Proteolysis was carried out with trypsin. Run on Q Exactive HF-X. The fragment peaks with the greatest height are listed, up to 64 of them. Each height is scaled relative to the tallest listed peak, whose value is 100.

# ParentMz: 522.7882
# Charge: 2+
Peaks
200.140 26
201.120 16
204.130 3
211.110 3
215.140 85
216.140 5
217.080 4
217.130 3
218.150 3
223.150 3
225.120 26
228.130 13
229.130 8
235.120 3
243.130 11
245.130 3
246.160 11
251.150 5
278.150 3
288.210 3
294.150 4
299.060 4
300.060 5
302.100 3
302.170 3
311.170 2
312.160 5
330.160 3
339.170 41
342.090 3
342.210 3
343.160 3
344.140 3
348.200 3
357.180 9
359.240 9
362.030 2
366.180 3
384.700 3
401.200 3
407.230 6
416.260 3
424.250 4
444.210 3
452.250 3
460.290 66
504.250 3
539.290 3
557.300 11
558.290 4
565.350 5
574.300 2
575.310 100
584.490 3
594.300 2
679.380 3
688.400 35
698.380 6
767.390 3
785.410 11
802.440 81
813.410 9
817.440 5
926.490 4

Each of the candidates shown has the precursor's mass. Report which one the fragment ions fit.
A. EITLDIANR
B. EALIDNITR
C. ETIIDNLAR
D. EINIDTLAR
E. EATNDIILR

D, namely EINIDTLAR. Totals of matched b and y ions: 2 for A, 0 for B, 2 for C, 8 for D and 0 for E.

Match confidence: 99%
Ions assigned:
| m/z | ion |
|---|---|
| 215.140 | a2 |
| 217.080 | internal DT |
| 225.120 | b2-H2O |
| 229.130 | y2-NH3 |
| 243.130 | b2 |
| 246.160 | y2 |
| 339.170 | b3-H2O |
| 342.210 | y3-NH3 |
| 343.160 | internal NID |
| 357.180 | b3 |
| 359.240 | y3 |
| 401.200 | internal DTLA |
| 444.210 | internal NIDT |
| 452.250 | b4-H2O |
| 460.290 | y4 |
| 557.300 | y5-H2O |
| 558.290 | y5-NH3 |
| 575.310 | y5 |
| 688.400 | y6 |
| 785.410 | y7-NH3 |
| 802.440 | y7 |